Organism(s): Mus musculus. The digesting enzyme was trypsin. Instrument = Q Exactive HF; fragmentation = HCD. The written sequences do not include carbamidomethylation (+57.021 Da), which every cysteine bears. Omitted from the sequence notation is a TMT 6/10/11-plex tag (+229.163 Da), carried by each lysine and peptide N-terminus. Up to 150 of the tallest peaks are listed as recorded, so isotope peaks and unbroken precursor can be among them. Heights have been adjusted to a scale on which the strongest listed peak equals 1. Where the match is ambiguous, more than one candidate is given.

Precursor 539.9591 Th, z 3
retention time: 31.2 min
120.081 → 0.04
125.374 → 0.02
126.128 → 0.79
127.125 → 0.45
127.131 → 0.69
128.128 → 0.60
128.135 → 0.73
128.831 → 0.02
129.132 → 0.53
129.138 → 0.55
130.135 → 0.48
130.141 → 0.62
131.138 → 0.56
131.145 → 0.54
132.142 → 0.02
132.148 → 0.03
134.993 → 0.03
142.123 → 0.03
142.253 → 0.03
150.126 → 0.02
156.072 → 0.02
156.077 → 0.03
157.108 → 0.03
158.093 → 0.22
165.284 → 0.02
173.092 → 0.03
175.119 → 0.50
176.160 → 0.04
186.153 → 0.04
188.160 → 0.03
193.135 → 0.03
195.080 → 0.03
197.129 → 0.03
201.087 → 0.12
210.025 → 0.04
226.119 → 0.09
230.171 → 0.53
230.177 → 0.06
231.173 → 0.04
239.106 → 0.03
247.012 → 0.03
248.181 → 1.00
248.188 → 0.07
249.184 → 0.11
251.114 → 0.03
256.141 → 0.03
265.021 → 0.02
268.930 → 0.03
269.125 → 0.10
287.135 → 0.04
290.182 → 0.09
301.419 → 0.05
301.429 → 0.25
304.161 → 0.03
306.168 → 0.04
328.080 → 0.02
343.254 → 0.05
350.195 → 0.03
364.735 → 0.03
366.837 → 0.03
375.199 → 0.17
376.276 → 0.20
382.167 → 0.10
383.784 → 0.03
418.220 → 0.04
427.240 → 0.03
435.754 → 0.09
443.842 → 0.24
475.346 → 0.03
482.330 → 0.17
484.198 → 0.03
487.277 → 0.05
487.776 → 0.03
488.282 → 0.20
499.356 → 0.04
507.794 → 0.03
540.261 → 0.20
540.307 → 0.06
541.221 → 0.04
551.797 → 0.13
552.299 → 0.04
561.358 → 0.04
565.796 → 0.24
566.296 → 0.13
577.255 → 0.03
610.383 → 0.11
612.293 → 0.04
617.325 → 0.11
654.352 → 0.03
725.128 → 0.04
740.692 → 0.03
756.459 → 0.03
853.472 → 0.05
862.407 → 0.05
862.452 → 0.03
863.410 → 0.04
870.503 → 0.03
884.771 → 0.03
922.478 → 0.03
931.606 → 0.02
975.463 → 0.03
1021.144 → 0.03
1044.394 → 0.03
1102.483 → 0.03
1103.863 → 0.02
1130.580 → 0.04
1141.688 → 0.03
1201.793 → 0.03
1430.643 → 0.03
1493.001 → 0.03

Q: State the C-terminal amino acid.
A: Arginine [R].

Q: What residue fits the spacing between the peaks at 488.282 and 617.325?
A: Delta = 129.043; match: glutamate (E) (residue mass 129.043).

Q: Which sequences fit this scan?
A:
1. LRQENMELAER [near certain]

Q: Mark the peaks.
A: 126.128 reporter ion | 127.125 reporter ion | 127.131 reporter ion | 128.128 reporter ion | 128.135 reporter ion | 129.132 reporter ion | 129.138 reporter ion | 130.135 reporter ion | 130.141 reporter ion | 131.138 reporter ion | 131.145 reporter ion | 132.142 reporter ion iso1 | 132.148 reporter ion iso1 | 157.108 y1-18 | 158.093 y1-17 | 175.119 y1 | 230.171 cleaved tag | 231.173 cleaved tag iso1 | 287.135 y2-17 | 304.161 y2 | 343.254 b1 | 375.199 y3 | 427.240 b5-17^2 | 435.754 b5^2 | 482.330 b2-17 | 488.282 y4 | 499.356 b2 | 565.796 b7^2 | 566.296 b7^2 iso1 | 610.383 b3-17 | 617.325 y5 | 756.459 b4 | 853.472 b5-17 | 862.407 y7 | 863.410 y7 iso1 | 870.503 b5 | 1102.483 y9-17 | 1130.580 b7

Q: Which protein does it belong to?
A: Alpha-taxilin (Txlna, Q6PAM1), residues 298 to 308.

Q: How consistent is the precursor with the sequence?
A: The error is +2.9 ppm relative to the theoretical m/z of 539.9575.